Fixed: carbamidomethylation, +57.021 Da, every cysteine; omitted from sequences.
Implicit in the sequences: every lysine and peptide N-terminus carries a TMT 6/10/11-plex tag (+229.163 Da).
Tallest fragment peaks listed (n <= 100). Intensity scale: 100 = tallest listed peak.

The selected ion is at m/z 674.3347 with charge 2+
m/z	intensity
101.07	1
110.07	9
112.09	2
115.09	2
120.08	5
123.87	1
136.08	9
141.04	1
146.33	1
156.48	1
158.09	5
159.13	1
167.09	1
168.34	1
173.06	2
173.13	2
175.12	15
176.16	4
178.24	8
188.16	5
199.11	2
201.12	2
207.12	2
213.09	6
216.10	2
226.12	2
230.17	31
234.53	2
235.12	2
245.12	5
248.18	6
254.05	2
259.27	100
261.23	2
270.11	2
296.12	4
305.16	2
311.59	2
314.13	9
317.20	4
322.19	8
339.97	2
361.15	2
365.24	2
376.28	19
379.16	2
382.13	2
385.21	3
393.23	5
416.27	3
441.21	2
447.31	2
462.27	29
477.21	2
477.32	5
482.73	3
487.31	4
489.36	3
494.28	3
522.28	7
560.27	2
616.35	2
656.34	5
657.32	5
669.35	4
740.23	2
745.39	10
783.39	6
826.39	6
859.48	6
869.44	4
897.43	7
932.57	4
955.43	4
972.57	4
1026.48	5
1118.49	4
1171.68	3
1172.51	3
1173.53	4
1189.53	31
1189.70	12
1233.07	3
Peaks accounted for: [(175.12, "y(1) +R"), (322.19, "y(2) +F"), (826.39, "y(6)"), (955.43, "y(7) +E"), (393.23, "b(1) +Y"), (522.28, "b(2) +E"), (669.35, "b(3) +F"), (783.39, "b(4) +N"), (897.43, "b(5) +N"), (1026.48, "b(6) +E"), (158.09, "y(1)-NH3"), (305.16, "y(2)-NH3"), (365.24, "a(1)"), (494.28, "a(2)"), (869.44, "a(5)"), (112.09, "immonium R-NH3"), (120.08, "immonium F"), (136.08, "immonium Y"), (230.17, "cleaved tag")]
Interpretation: YEFNNEFR
Match confidence: 0.90
Other contenders: n/a
PTMs: only the fixed ones
Molecular formula: C59[13C]4H87N14[15N]O18
Monoisotopic mass: 1346.6458 Da
Explained intensity: 25%
Cleavages seen: 7 of 7
Organism: Bacillus subtilis
Neutral mass: 1346.655 Da
Residues the ladder does not order: none

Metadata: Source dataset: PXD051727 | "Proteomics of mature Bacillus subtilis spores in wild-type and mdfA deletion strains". Biological source: Bacillus subtilis PY79. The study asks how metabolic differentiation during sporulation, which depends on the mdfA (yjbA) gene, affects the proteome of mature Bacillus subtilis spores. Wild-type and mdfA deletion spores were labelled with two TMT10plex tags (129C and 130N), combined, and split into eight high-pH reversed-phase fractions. Experimental condition: strain: PY79; material: mature spores; extract: high pH reversed-phase peptide fraction; fraction: 2. Digestion protease: trypsin. The peptides were measured on Orbitrap Fusion.